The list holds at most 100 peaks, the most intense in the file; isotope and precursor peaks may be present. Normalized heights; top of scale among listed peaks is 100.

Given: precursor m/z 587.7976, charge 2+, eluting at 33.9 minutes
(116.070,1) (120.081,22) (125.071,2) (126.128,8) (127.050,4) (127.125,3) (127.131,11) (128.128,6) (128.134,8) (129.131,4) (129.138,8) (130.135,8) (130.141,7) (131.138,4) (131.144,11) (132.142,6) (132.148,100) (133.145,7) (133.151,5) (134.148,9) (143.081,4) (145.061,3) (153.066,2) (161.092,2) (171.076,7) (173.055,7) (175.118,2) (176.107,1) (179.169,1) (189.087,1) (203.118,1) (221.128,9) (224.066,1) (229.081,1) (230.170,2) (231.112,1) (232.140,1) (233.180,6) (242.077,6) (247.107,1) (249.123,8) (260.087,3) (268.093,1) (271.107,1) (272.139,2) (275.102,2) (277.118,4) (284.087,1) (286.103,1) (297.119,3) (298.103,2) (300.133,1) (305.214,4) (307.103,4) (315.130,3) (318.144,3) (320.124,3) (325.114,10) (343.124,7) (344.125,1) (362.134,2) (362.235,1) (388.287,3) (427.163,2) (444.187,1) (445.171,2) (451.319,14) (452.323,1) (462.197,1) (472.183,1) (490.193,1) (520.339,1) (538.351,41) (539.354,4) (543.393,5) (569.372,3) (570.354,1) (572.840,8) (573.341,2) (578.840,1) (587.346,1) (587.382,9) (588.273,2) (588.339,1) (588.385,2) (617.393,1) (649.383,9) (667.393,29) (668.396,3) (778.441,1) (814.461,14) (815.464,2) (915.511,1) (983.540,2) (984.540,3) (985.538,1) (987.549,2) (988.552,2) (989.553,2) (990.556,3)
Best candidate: GDSTFESK[TMTpro]
Confidence: 0.99
PTMs: a TMTpro tag on K8; Monoisotopic mass: 1173.5838 Da; Backbone bonds with an ion: 6 of 7; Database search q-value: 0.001; Protein match: Fibrinogen alpha chain (FGA, P02671); Location: 592-599; Taxon: Homo sapiens; Observed mass: 1173.581 Da
What each peak is: 120.08 -> Imm-F | 126.13 -> reporter ion | 127.13 -> reporter ion | 127.13 -> reporter ion | 128.13 -> reporter ion | 128.13 -> reporter ion | 129.13 -> reporter ion | 129.14 -> reporter ion | 130.14 -> reporter ion | 130.14 -> reporter ion | 131.14 -> reporter ion | 131.14 -> reporter ion | 132.14 -> reporter ion | 132.15 -> reporter ion | 133.15 -> reporter ion | 133.15 -> reporter ion | 134.15 -> reporter ion | 145.06 -> a(2) | 161.09 -> internal ST-28 | 171.08 -> internal ST-18 | 173.06 -> b(2) | 189.09 -> internal ST | 221.13 -> internal TF-28 | 231.11 -> internal TF-18 | 242.08 -> b(3)-18 | 249.12 -> internal TF | 260.09 -> b(3) | 277.12 -> internal FE | 305.21 -> intact tag | 343.12 -> b(4)-18 | 344.13 -> b(4)-18 isotope | 451.32 -> y(1) | 452.32 -> y(1) isotope | 490.19 -> b(5)-18 | 520.34 -> y(2)-18 | 538.35 -> y(2) | 539.35 -> y(2) isotope | 649.38 -> y(3)-18 | 667.39 -> y(3) | 668.40 -> y(3) isotope | 814.46 -> y(4) | 815.46 -> y(4) isotope | 915.51 -> y(5)

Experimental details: The origin of the sample is Homo sapiens. The proteins were cleaved with trypsin. Acquired on Orbitrap Exploris 480 with HCD.